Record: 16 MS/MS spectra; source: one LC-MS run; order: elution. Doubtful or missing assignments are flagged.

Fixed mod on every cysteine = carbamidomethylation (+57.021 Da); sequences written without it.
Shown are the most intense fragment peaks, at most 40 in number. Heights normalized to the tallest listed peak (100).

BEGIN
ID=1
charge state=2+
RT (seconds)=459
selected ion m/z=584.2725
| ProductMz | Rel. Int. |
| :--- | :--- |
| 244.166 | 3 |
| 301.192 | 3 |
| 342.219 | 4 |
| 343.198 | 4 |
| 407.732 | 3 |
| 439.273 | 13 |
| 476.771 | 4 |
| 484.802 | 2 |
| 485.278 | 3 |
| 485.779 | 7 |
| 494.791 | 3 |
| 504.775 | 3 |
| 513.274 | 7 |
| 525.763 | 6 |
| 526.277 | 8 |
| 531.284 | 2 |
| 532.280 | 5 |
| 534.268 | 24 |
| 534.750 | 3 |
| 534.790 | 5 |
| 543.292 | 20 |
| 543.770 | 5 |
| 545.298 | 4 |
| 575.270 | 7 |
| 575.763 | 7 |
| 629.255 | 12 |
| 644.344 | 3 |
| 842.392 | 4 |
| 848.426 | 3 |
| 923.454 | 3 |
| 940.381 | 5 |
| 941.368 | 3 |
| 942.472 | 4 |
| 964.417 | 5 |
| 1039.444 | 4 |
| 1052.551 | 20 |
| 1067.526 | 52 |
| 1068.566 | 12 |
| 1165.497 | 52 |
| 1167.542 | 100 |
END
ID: KVDT[Phospho]TPNQGK [likely] / KVDTT[Phospho]PNQGK [long shot]
The doubt is over which residue is modified.
Protein match: Ribosome-binding protein 1 (RRBP1, Q9P2E9)
Fragment ions for the leading candidate: b3 at 343.198, y5 at 543.292, prec-H2O^2+ at 575.270, prec-NH3^2+ at 575.763, y6 at 644.344, y8-H3PO4 at 842.392, b9-H3PO4 at 923.454, y8 at 940.381, b8 at 964.417, y9 at 1039.444, prec at 1167.542

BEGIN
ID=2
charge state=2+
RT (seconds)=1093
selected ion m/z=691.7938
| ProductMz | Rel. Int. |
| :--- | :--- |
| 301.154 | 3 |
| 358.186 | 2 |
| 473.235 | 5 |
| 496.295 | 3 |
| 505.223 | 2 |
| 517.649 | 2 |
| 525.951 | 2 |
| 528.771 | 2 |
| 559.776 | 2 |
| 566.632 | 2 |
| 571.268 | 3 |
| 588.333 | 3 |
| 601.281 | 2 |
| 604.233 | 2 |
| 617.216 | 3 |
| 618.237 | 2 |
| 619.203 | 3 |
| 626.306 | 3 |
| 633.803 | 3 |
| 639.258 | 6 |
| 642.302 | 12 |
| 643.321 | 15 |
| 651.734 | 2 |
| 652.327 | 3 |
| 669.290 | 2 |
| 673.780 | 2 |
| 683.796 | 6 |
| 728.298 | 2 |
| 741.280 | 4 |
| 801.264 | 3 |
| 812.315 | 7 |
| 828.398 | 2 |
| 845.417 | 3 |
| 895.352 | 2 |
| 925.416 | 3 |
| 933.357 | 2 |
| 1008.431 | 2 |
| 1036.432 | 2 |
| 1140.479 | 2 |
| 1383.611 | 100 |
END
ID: GAAEELAST[Phospho]PNDK [toss-up] / GAAEELAS[Phospho]TPNDK [long shot]
The doubt is over which residue is modified.
Protein match: Protein FAM117A (FAM117A, Q9C073)
Fragment ions for the leading candidate: y4 at 473.235, b6 at 571.268, b7 at 642.302, y6 at 741.280, y7 at 812.315, y8 at 925.416, y9-H2O at 1036.432

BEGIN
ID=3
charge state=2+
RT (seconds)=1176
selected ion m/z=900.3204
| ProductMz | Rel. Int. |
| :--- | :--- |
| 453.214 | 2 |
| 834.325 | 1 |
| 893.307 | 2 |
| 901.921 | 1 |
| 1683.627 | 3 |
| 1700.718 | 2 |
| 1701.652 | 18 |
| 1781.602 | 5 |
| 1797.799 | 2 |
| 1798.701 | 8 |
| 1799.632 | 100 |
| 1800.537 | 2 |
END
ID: NVY[Phospho]SSSRY[Phospho]DDYDR [long shot] / NVYS[Phospho]SSRY[Phospho]DDYDR [long shot] / NVYSSS[Phospho]RY[Phospho]DDYDR [long shot] / NVYSS[Phospho]SRY[Phospho]DDYDR [long shot]
The doubt is over which residue is modified.
Fragment ions for the leading candidate: y3 at 453.214, prec at 1799.632

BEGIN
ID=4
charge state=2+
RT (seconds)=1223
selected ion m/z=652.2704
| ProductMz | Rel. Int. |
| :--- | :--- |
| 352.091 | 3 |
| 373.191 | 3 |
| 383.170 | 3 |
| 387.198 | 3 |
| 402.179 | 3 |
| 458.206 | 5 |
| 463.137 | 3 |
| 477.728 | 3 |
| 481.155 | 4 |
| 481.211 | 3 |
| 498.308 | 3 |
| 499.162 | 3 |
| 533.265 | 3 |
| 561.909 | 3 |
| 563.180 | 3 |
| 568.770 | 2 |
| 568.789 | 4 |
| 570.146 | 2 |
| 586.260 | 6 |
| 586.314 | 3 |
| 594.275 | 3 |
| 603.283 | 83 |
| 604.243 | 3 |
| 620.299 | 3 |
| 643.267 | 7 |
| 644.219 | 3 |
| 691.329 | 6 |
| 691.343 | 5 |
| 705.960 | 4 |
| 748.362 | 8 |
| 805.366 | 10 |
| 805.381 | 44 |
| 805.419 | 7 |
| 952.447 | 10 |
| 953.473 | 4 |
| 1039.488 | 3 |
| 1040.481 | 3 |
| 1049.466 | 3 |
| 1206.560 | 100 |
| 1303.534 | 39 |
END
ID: S[Phospho]PSFGGASEASAR [near certain]
Bonds covered: 8 of 12; Protein match: Trafficking protein particle complex subunit 12 (TRAPPC12, Q8WVT3)
Fragment ions: b3 at 352.091, y4-NH3 at 387.198, b5-H3PO4 at 458.206, b4-H2O at 481.155, b4 at 499.162, y5 at 533.265, y12^2+ at 568.770, b7-H3PO4 at 586.260, prec-H3PO4^2+ at 603.283, y6 at 620.299, prec-H2O^2+ at 643.267, y7 at 691.343, y8 at 748.362, y9 at 805.381, y10 at 952.447, y11 at 1039.488, prec at 1303.534

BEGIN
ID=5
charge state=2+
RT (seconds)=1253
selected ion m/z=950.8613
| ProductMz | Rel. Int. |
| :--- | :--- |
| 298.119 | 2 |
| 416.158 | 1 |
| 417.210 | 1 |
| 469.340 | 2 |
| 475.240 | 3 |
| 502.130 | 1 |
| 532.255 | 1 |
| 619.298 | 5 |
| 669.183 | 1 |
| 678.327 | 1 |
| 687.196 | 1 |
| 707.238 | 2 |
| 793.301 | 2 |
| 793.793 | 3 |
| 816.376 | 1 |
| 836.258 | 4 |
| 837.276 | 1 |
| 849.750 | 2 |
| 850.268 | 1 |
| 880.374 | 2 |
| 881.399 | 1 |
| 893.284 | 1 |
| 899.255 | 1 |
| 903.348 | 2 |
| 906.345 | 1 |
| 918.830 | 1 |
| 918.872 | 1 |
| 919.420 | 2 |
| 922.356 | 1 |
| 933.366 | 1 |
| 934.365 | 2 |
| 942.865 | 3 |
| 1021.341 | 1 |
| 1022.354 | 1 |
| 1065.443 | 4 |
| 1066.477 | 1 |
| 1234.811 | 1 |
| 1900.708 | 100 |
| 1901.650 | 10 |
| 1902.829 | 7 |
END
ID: GGGGSGGY[Phospho]YGQGGM[Oxidation]SGGGWR [toss-up] / GGGGSGGYY[Phospho]GQGGM[Oxidation]SGGGWR [toss-up]
The doubt is over which residue is modified.
Protein match: Heterogeneous nuclear ribonucleoprotein H3 (HNRNPH3, P31942)
Fragment ions for the leading candidate: b5-H2O at 298.119, y4 at 475.240, y5 at 532.255, y6 at 619.298, y15^2+ at 793.301, y9-CH4SO at 816.376, b9 at 836.258, y9 at 880.374, b10 at 893.284, y19^2+ at 922.356, b11 at 1021.341, b11 13C at 1022.354, y11 at 1065.443, prec at 1900.708

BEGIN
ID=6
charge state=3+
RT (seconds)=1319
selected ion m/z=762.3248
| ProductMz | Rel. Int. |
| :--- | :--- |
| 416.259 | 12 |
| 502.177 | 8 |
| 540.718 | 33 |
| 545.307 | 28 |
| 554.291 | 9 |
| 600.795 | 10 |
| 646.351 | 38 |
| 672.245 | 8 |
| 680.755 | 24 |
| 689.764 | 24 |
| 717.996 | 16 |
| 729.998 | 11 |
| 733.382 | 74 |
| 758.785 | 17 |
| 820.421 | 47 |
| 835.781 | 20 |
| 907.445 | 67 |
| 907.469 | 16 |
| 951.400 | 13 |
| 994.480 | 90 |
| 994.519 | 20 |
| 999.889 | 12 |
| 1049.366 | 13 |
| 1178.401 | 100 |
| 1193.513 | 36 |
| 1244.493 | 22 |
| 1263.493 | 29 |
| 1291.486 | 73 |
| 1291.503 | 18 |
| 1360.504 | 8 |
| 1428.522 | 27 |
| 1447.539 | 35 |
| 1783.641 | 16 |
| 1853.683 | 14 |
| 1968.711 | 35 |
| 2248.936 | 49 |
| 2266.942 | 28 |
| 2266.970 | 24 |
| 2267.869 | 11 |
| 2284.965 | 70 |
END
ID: IHQDS[Phospho]ESGDELSSSSTEQIR [toss-up] / IHQDSES[Phospho]GDELSSSSTEQIR [long shot]
The doubt is over which residue is modified.
Protein match: Rho GTPase-activating protein 12 (ARHGAP12, Q8IWW6)
Fragment ions for the leading candidate: y3 at 416.259, b10-H3PO4^2+ at 540.718, y4 at 545.307, y10^2+ at 554.291, y5 at 646.351, b12-H2O^2+ at 680.755, b12^2+ at 689.764, y6 at 733.382, y7 at 820.421, y8 at 907.445, y9 at 994.480, b9 at 1049.366, b10 at 1178.401, b11-H3PO4 at 1193.513, a11 at 1263.493, b11 at 1291.486, b12-H2O at 1360.504, b13-H2O at 1447.539, prec at 2284.965

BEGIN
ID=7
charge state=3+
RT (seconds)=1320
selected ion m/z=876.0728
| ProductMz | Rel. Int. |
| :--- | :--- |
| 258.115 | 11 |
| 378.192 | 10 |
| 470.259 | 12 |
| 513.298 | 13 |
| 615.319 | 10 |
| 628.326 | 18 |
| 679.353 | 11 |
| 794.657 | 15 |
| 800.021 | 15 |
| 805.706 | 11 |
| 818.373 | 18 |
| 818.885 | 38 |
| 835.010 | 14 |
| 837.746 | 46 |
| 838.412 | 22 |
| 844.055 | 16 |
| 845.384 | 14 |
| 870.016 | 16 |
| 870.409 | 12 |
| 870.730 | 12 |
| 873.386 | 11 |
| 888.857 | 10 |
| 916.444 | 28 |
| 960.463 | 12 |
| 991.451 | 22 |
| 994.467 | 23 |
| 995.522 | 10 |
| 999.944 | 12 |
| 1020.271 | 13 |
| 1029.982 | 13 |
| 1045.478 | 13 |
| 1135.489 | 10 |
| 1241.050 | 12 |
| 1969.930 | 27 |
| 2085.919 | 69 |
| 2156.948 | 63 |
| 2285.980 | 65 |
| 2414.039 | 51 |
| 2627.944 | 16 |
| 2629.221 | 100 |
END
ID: VLQEASS[Phospho]PVPQETNSNTDNKPYK [very likely]
Bonds covered: 7 of 22; Protein match: Zinc finger homeobox protein 4 (ZFHX4, Q86UP3)
Fragment ions: b4 at 470.259, b6 at 628.326, y14^2+ at 818.373, prec-NH3^3+ at 870.409, y16^2+ at 916.444, b9 at 991.451, y18-H3PO4^2+ at 994.467, y17^2+ at 999.944, y19-H3PO4^2+ at 1029.982, y18 at 2085.919, y19 at 2156.948, y20 at 2285.980, y21 at 2414.039

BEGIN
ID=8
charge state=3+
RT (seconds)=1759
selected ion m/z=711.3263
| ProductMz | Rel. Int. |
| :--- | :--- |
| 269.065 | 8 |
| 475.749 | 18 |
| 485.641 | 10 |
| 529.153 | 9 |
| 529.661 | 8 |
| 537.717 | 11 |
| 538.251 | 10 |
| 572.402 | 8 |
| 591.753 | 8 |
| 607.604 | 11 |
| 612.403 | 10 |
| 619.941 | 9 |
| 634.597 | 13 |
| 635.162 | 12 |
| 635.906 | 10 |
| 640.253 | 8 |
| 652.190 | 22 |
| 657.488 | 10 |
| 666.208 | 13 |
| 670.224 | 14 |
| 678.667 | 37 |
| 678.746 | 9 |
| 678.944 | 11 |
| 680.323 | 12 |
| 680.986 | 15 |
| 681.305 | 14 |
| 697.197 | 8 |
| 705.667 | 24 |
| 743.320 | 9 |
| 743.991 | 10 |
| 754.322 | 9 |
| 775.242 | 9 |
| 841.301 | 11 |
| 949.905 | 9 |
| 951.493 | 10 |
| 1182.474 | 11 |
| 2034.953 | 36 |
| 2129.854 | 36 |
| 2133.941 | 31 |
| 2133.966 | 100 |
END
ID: RNDNSILHPLGTCS[Phospho]PQDK [toss-up] / RNDNSILHPLGT[Phospho]CSPQDK [long shot]
The doubt is over which residue is modified.
Fragment ions for the leading candidate: b8^2+ at 475.749, y10^2+ at 591.753, prec-H3PO4^3+ at 678.667, y10 at 1182.474

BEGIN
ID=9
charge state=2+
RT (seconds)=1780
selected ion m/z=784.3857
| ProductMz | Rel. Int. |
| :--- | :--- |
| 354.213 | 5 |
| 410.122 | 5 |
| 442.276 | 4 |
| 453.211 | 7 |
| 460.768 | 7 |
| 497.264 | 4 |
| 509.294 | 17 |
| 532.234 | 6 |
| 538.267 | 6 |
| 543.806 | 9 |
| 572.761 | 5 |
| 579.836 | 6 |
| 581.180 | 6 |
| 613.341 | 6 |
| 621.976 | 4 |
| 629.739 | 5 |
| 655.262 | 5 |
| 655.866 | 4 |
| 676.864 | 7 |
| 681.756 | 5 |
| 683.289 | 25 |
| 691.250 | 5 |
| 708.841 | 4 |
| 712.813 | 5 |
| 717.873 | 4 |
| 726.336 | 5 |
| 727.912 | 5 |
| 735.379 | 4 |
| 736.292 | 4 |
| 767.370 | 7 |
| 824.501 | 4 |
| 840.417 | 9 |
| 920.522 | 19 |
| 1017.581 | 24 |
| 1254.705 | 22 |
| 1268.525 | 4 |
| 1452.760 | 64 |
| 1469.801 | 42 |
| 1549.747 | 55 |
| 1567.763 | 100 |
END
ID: QSPAS[Phospho]PPPLGGGAPVR [very likely]
Bonds covered: 4 of 15; Protein match: Protein scribble homolog (SCRIB, Q14160)
Fragment ions: y3-NH3 at 354.213, y4 at 442.276, b5-H3PO4 at 453.211, y10^2+ at 460.768, y11^2+ at 509.294, y12-H3PO4^2+ at 543.806, y7 at 613.341, y10 at 920.522, y11 at 1017.581, prec at 1567.763

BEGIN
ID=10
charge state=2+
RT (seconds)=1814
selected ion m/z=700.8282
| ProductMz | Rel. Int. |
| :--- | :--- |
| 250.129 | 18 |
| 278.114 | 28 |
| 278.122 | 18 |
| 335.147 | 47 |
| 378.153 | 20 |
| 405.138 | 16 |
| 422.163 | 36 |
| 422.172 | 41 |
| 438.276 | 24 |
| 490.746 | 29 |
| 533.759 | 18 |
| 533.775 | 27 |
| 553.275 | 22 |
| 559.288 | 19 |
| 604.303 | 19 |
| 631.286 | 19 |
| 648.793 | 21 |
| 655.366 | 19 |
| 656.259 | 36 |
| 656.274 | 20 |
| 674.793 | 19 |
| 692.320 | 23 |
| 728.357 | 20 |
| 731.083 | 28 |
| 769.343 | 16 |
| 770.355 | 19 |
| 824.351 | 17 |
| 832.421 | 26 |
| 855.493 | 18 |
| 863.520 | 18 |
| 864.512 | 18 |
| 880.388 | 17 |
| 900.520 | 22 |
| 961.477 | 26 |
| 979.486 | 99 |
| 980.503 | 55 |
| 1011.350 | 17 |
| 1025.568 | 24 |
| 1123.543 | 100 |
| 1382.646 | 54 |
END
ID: NYGSPLISGST[Phospho]PK [toss-up] / NYGSPLISGS[Phospho]TPK [toss-up]
The doubt is over which residue is modified.
Protein match: Mediator of RNA polymerase II transcription subunit 1 (MED1, Q15648)
Fragment ions for the leading candidate: b2 at 278.114, b4-NH3 at 405.138, b4 at 422.163, y10^2+ at 533.759, y11-H2O^2+ at 553.275, y6 at 656.259, prec-NH3^2+ at 692.320, b7-NH3 at 728.357, y7 at 769.343, b8 at 832.421, y9-H2O at 961.477, y9 at 979.486, y11-H3PO4 at 1025.568, y11 at 1123.543

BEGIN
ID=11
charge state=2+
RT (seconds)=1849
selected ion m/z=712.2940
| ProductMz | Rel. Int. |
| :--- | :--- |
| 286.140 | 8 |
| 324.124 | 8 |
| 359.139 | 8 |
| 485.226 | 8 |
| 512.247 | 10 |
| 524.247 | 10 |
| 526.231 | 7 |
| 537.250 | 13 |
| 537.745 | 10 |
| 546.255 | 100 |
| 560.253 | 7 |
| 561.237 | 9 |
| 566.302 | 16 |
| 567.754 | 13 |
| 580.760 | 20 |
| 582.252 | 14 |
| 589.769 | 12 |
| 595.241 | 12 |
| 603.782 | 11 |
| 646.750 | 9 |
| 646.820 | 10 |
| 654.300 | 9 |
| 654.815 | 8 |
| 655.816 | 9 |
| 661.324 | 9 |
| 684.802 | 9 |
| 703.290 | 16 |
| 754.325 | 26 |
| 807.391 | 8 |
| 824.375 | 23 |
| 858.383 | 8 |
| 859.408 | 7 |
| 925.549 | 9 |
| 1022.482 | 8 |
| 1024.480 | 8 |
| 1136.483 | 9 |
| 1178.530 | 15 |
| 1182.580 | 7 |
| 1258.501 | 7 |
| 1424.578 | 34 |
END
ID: FSS[Phospho]PTEELDYR [near certain]
Bonds covered: 4 of 10; Protein match: Transforming acidic coiled-coil-containing protein 2 (TACC2, O95359)
Fragment ions: y9-H3PO4^2+ at 546.255, y4 at 566.302, y10-H3PO4^2+ at 589.769, y9^2+ at 595.241, prec-H2O^2+ at 703.290, y6 at 824.375, y8 at 1022.482, y10-H3PO4 at 1178.530, y10-H2O at 1258.501

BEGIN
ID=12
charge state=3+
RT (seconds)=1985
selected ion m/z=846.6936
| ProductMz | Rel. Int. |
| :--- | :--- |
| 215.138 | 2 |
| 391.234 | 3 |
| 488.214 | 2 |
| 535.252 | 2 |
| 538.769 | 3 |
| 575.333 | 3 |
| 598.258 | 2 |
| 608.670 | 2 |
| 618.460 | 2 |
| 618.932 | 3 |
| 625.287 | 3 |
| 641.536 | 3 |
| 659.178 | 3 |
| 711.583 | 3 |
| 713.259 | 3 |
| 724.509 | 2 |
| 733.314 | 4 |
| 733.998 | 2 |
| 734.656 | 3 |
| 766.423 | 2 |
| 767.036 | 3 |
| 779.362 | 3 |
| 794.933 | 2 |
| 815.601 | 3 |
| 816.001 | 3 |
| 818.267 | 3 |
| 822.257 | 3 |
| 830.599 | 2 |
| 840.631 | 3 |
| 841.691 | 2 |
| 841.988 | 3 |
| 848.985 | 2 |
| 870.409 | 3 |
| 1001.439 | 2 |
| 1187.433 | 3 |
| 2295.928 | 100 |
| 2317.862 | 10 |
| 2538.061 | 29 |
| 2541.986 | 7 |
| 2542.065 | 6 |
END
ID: EIPFNEDPNPNTHSS[Phospho]GPST[Phospho]PLK [long shot] / EIPFNEDPNPNTHS[Phospho]SGPST[Phospho]PLK [long shot] / EIPFNEDPNPNT[Phospho]HSSGPST[Phospho]PLK [long shot] / EIPFNEDPNPNTHSS[Phospho]GPS[Phospho]TPLK [long shot]
The doubt is over which residue is modified.
Fragment ions for the leading candidate: a2 at 215.138, int(PFNE) at 488.214, y5 at 625.287, y7 at 779.362, y20 at 2295.928, prec at 2538.061

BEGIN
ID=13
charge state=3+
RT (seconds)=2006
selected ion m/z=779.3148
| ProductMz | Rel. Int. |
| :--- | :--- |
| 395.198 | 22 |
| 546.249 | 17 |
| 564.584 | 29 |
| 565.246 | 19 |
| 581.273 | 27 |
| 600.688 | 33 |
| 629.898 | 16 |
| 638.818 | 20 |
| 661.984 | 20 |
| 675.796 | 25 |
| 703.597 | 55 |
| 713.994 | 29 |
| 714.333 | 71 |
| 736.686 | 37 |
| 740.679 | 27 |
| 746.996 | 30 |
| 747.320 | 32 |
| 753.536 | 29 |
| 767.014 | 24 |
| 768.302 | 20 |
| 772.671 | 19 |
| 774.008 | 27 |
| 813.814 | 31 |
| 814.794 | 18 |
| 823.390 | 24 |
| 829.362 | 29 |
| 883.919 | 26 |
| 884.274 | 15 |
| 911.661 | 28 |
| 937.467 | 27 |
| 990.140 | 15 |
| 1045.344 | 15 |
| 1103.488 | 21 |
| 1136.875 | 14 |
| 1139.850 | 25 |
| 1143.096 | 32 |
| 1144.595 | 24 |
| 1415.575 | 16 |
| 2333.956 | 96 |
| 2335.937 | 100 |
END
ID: KHEADELS[Phospho]GDAS[Phospho]VEDDAFIK [very likely]
Bonds covered: 5 of 19; Protein match: SAFB-like transcription modulator (SLTM, Q9NWH9)
Fragment ions: b3 at 395.198, b5 at 581.273, y14^2+ at 813.814, b14^2+ at 814.794, b7 at 823.390, y15-H3PO4^2+ at 829.362, y13-H3PO4 at 1415.575, prec at 2335.937

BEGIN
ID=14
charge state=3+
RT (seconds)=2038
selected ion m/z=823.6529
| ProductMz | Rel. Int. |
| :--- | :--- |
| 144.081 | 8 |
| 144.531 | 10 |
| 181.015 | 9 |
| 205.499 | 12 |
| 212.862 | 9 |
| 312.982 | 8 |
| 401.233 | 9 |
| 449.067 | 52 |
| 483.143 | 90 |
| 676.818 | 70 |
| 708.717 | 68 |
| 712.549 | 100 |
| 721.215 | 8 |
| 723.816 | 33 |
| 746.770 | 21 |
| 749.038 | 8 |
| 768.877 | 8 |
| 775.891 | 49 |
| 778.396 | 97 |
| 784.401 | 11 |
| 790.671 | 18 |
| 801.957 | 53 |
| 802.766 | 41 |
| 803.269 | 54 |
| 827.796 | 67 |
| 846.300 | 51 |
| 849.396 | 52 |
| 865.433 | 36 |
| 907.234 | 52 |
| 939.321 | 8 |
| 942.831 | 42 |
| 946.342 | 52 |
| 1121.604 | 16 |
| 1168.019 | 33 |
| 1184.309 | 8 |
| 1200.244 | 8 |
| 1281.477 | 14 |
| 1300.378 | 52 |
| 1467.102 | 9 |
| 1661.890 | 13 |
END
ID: KHSSDDY[Phospho]YY[Phospho]GDISSLESSQK [long shot] / KHSSDDYY[Phospho]Y[Phospho]GDISSLESSQK [long shot] / KHSSDDY[Phospho]Y[Phospho]YGDISSLESSQK [long shot]
The doubt is over which residue is modified.
Fragment ions for the leading candidate: y7 at 778.396, b12^2+ at 802.766, b12^2+ 13C at 803.269, b13^2+ at 846.300, y8 at 865.433, b15^2+ at 946.342

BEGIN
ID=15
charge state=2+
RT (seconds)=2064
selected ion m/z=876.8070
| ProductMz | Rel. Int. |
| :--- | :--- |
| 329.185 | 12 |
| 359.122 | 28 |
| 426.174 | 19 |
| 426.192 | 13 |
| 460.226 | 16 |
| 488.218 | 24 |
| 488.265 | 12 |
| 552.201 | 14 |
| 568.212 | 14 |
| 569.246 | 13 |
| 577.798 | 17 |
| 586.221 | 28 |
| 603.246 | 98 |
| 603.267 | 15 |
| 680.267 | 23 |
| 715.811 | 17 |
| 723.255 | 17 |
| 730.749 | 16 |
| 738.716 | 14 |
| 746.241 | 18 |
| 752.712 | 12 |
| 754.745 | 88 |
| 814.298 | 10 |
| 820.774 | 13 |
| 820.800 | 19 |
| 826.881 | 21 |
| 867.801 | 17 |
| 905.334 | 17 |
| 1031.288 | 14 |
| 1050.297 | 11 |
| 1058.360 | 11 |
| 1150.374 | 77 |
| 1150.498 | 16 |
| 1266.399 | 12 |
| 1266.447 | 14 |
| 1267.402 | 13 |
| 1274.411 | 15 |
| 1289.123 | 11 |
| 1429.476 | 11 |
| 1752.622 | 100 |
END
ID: LMNEDPMY[Phospho]SMY[Phospho]AK [toss-up] / LMNEDPMY[Phospho]S[Phospho]MYAK [long shot] / LMNEDPMYS[Phospho]MY[Phospho]AK [long shot]
The doubt is over which residue is modified.
Protein match: Signal transducing adapter molecule 1 (STAM, Q92783)
Fragment ions for the leading candidate: int(NED) at 359.122, a4 at 460.226, b4 at 488.218, b5-NH3 at 586.221, b5 at 603.246, y11-NH3^2+ at 746.241, y11^2+ at 754.745, b7-NH3 at 814.298, prec-H2O^2+ at 867.801, y8 at 1150.374, b10-H2O at 1274.411, prec at 1752.622

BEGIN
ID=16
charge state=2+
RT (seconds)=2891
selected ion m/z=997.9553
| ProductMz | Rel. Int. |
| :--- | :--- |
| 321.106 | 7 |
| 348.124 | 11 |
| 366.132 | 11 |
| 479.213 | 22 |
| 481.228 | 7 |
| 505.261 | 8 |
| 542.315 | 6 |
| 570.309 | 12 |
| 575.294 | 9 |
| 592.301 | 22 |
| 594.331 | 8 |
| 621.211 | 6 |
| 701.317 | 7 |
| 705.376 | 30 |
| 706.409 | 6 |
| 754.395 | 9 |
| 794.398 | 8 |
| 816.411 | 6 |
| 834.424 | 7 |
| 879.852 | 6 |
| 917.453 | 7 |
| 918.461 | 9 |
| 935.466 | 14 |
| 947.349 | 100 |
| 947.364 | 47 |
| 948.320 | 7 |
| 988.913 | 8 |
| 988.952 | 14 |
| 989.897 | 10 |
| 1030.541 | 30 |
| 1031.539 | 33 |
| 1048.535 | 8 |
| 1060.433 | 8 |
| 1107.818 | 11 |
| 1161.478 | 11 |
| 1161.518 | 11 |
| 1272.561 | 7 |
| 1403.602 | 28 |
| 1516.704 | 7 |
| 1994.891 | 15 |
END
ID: DSYLILETLPTEY[Phospho]DSR [very likely]
Bonds covered: 7 of 15; Protein match: 26S proteasome regulatory subunit 6A (PSMC3, P17980)
Fragment ions: b3-H2O at 348.124, b3 at 366.132, b4 at 479.213, b5 at 592.301, b6 at 705.376, b7-H2O at 816.411, b7 at 834.424, b8-H2O at 917.453, b8 at 935.466, y7 at 947.349, prec-H2O^2+ at 988.952, b9-H2O at 1030.541, b9-H2O 13C at 1031.539, b9 at 1048.535, y8 at 1060.433, y9 at 1161.478, y11 at 1403.602, y12 at 1516.704, prec at 1994.891

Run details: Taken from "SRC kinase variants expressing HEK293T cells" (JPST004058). Sample organism: Homo sapiens. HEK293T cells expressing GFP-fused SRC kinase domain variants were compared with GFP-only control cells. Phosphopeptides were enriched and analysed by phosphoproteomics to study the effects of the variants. Recorded for this sample: strain: HEK293T; material: cell lysate; extract: TiO2 phosphopeptide enrichment. Digestion was done with trypsin.